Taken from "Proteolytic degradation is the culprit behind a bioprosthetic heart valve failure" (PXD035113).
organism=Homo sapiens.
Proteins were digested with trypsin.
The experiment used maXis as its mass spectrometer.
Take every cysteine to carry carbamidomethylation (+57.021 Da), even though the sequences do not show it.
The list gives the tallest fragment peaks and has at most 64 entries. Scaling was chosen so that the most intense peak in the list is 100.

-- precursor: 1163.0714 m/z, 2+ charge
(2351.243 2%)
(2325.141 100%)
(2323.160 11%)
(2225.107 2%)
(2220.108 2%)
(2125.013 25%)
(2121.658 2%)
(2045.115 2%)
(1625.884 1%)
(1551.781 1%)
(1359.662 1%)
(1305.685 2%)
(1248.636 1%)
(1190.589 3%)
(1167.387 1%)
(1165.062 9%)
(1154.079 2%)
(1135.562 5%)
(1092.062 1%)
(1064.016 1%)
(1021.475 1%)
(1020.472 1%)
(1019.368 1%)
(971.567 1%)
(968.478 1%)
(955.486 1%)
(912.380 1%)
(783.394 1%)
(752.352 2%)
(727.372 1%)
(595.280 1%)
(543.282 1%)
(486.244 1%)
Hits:
1) VTPGSTCAVFGLGGVGLSAVMGCK | 90%
Modified residues: only the fixed ones
Calculated mass: 2324.1327 Da
Share of listed intensity explained: 76%
Neutral mass: 2324.128 Da
Interpreted peaks: 543.282 b6 | 752.352 y7 | 1020.472 b10 | 1021.475 b10 M+1 | 1135.562 y12 | 1154.079 precursor-H2O++ | 1190.589 b12 | 1248.636 y13 | 1305.685 y14 | 1551.781 y16 | 2125.013 y22 | 2325.141 precursor